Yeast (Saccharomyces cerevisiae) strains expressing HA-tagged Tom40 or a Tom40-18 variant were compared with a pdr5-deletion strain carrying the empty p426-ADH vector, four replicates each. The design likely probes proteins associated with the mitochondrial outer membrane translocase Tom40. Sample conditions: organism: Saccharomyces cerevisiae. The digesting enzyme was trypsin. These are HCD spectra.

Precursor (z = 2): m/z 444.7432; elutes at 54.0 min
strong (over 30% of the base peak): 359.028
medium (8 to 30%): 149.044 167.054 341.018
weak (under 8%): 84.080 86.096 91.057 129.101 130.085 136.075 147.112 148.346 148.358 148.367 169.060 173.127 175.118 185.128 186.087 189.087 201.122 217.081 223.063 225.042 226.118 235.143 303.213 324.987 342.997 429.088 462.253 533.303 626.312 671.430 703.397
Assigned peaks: 147.112 y1 +K, 462.253 y4 +DSL, 703.397 y6 +QI, 186.087 b2 +GQ, 129.101 y1-H2O, 130.085 y1-NH3, 169.060 b2-NH3, 84.080 immonium K-NH3, 86.096 immonium L/I
Assignment: GQQIDSLK
Match probability: 0.90
Alternatives: -
PTMs: none; Theoretical neutral mass: 887.4712 Da; Mass error: +0.7 ppm; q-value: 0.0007; Precursor neutral mass: 887.472 Da